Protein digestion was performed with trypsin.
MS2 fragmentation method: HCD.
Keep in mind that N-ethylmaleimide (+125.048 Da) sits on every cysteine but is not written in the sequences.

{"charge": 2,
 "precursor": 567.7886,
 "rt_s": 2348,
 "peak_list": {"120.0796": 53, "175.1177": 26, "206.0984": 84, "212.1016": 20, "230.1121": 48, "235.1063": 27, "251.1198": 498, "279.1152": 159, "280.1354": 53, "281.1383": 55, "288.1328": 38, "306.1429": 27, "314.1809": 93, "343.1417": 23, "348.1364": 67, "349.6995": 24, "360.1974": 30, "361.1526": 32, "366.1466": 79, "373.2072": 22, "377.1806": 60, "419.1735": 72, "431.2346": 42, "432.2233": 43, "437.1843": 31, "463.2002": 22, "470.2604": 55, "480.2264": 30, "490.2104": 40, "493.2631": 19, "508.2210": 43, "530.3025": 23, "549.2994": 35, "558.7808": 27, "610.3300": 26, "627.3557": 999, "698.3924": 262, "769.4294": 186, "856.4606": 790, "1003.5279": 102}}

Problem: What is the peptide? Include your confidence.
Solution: MFSAAPVAGQR
P(correct): 99%
Next best: none

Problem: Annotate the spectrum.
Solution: 120.0796 = F immonium | 175.1177 = y1 | 212.1016 = int SAA-H2O | 230.1121 = int SAA | 235.1063 = int FS | 251.1198 = a2 | 279.1152 = b2 | 288.1328 = int FSA-H2O | 306.1429 = int FSA | 314.1809 = y6++ | 348.1364 = b3-H2O | 349.6995 = y7++ | 360.1974 = y3 | 366.1466 = b3 | 377.1806 = int FSAA | 419.1735 = b4-H2O | 431.2346 = y4 | 437.1843 = b4 | 480.2264 = a5 | 490.2104 = b5-H2O | 493.2631 = y10-H2O++ | 508.2210 = b5 | 530.3025 = y5 | 558.7808 = p-H2O++ | 610.3300 = y6-NH3 | 627.3557 = y6 | 698.3924 = y7 | 769.4294 = y8 | 856.4606 = y9 | 1003.5279 = y10

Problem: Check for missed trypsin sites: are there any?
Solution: None were missed.